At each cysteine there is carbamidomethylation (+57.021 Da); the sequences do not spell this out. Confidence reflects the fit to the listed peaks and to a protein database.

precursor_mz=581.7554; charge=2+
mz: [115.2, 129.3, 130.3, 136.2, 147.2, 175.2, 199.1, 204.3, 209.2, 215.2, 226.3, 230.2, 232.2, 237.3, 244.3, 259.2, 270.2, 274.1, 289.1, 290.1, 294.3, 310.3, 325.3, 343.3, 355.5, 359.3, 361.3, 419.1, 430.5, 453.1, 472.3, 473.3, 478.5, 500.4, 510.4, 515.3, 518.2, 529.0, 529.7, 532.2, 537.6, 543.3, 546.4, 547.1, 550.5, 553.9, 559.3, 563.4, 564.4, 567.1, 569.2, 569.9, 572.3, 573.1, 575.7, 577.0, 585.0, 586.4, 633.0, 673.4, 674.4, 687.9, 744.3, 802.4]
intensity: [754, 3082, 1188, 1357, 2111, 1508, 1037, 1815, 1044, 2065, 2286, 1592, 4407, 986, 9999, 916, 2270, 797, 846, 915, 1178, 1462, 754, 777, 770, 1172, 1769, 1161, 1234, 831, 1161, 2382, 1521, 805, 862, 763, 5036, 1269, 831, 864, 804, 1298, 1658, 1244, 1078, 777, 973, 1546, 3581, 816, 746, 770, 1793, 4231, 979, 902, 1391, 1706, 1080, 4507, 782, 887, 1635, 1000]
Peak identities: 147.2 is y1 +K | 244.3 is y2 +P | 359.3 is y3 +D | 586.4 is y6 +GGL | 673.4 is y7 +S | 802.4 is y8 +E | 546.4 is y10++ +CE | 232.2 is b2 +AC | 361.3 is b3 +E | 129.3 is y1-H2O | 569.2 is y6-NH3 | 343.3 is b3-H2O | 559.3 is b5-H2O | 472.3 is b4-H2O or y4 | 573.1 is p-H2O++ | 674.4 is y7 M+1
Best candidate: ACEESGGLDPK
Probability: 99%
Runners-up: none
Modified residues: only the fixed ones | Theoretical neutral mass: 1161.4972 Da | Bond coverage: 8 of 10 | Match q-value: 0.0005 | Taxon: Mus musculus | Neutral mass: 1161.496 Da

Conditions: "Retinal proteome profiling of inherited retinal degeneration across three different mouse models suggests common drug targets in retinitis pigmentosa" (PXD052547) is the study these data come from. Taxon: Mus musculus. The study profiles the retinal proteome of three inherited retinal degeneration mouse models (rd10, RhoP23H/WT and Rpe65 knockout) against age- and sex-matched wild-type mice to find shared disease pathways and drug targets in retinitis pigmentosa. Cohorts were raised at two institutions and measured in three facilities with data-dependent or data-independent acquisition. The runs here are P23H heterozygous retinas from one data-dependent acquisition cohort. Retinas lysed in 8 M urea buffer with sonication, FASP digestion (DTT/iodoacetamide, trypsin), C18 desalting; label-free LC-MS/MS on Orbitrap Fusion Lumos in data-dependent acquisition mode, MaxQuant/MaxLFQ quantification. Experimental condition: material: retina; genotype: RhoP23H/WT heterozygous; health: retinitis pigmentosa model (autosomal dominant). Cleavage enzyme: trypsin. The measurements used Orbitrap Fusion Lumos as the mass spectrometer and HCD for fragmentation. Low-resolution MS/MS; allow 0.5 m/z on fragment masses.